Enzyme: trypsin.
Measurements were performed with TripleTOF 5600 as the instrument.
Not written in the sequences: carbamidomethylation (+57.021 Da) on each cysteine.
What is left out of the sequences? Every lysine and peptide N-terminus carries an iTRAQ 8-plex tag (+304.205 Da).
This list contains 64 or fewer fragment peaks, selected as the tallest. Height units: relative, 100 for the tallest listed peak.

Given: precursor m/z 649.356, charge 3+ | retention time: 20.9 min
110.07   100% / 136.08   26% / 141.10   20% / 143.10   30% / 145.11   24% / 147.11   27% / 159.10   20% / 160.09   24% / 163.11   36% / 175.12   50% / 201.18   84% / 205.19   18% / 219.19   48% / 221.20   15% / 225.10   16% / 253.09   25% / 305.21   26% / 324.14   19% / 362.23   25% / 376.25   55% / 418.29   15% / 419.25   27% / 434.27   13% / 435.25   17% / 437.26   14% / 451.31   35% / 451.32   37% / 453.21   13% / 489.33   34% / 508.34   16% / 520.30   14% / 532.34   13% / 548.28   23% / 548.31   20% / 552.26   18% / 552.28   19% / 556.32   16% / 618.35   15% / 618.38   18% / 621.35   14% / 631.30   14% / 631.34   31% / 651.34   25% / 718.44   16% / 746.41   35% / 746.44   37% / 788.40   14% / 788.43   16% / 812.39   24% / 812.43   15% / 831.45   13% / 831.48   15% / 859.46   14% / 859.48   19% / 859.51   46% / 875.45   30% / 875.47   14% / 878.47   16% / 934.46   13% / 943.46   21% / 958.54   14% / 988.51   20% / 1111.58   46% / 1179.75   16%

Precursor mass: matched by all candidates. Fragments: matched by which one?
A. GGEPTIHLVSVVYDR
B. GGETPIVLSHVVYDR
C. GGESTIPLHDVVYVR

B, GGETPIVLSHVVYDR. Matches (b and y ions) = 8 for A, 12 for B and 3 for C.

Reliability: firm, 99%
Peak labels: 110.07 [imm H]; 175.12 [y1]; 746.41 [b5]; 631.34 [b4-H2O]; 875.45 [y7]; 136.08 [imm Y]; 305.21 [intact tag]; 651.34 [y5]; 362.23 [b1]; 548.31 [b3]; 988.51 [y8]; 859.48 [b6]; 552.28 [y4]; 788.40 [y6]; 958.54 [b7]; 520.30 [a3]; 453.21 [y3]